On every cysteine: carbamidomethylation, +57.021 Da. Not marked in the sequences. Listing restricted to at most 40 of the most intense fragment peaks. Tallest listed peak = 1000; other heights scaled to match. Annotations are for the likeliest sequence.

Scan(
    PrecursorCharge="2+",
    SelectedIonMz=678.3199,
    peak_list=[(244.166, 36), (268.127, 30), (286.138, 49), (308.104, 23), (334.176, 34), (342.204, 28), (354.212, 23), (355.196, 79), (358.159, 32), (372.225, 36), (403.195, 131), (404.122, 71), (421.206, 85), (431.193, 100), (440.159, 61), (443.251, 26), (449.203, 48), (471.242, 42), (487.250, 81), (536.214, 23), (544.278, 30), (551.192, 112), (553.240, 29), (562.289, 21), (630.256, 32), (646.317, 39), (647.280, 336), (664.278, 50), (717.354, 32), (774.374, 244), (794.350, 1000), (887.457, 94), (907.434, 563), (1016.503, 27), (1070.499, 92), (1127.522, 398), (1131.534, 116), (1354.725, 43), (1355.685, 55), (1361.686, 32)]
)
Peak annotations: 244.166 -> y2; 372.225 -> y3; 487.250 -> y4; 647.280 -> y5; 794.350 -> y6; 907.434 -> y7; 1070.499 -> y8; 1127.522 -> y9; 286.138 -> b3; 449.203 -> b4; 562.289 -> b5; 354.212 -> y3-H2O; 355.196 -> y3-NH3; 630.256 -> y5-NH3; 268.127 -> b3-H2O; 431.193 -> b4-H2O; 544.278 -> b5-H2O; 421.206 -> a4; 308.104 -> int(FC); 334.176 -> int(GYI); 404.122 -> int(CDQ); 536.214 -> int(IFCD); 551.192 -> int(FCDQ)
Putative IDs:
1. EVGYIFCDQPK	0.99
Matched intensity: 75% | Bonds covered: 8 of 10 | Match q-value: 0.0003 | Protein's organism: Mus musculus

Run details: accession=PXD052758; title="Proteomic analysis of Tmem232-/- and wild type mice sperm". Sample origin: Mus musculus. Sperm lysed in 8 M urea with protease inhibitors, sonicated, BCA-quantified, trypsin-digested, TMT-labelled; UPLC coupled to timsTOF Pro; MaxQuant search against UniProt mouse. Sample conditions: material: sperm from caudal epididymis; time: 8 weeks old; multiplexed genotypes: Tmem232 knockout and wild type. Digested with trypsin. The measurements were made on timsTOF Pro. Fragment peaks have been charge-reduced to 1+ wherever their charge could be determined.